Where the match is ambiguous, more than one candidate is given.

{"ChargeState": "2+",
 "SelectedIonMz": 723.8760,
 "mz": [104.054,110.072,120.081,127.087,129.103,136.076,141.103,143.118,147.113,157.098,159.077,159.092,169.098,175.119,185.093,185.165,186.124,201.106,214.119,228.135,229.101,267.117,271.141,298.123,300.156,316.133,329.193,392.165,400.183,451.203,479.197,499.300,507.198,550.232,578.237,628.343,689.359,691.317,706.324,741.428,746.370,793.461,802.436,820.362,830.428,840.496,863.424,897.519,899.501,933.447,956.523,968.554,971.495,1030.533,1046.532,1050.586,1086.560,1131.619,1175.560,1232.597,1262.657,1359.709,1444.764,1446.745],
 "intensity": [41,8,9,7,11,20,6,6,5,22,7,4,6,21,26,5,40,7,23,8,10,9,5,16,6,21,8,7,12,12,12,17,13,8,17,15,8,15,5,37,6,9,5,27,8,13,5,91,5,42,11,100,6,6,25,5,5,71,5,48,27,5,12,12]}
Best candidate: SPMYAGVIEGIGPR - 99%
Elemental formula: C64H103N17O19S; Cleavages seen: 11 of 13; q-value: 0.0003; Observed mass: 1445.737 Da; Order taken from the database: G10-I11, G12-P13
Assignments: 175.12 [y1], 329.19 [y3], 499.30 [y5], 628.34 [y6], 741.43 [y7], 840.50 [y8], 897.52 [y9], 968.55 [y10], 1131.62 [y11], 1262.66 [y12], 1359.71 [y13], 185.09 [b2], 316.13 [b3], 479.20 [b4], 550.23 [b5], 706.32 [b7], 298.12 [b3-H2O], 157.10 [a2], 451.20 [a4], 1446.75 [p], 201.11 [internal PM-CO], 228.14 [internal AGV], 229.10 [internal PM], 300.16 [internal IEG], 392.17 [internal PMY], 104.05 [M immonium], 136.08 [Y immonium]

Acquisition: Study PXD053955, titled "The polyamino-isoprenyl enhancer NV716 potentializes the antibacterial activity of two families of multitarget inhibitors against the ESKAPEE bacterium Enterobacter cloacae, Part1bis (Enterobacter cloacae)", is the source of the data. Sample source (organism): Enterobacter cloacae. Cells treated overnight with probe plus NV716 were bead-lysed, clicked to desthiobiotin-PEG3-azide and enriched on streptavidin. Proteins ran briefly into a NuPAGE gel and were trypsin digested. LC-MS/MS ran on a Q Exactive Plus with HCD, label-free quantification. The protease used was trypsin. Instrument | Q Exactive Plus. The peak lists were processed by MaxQuant, which moves fragments of known charge to their 1+ m/z.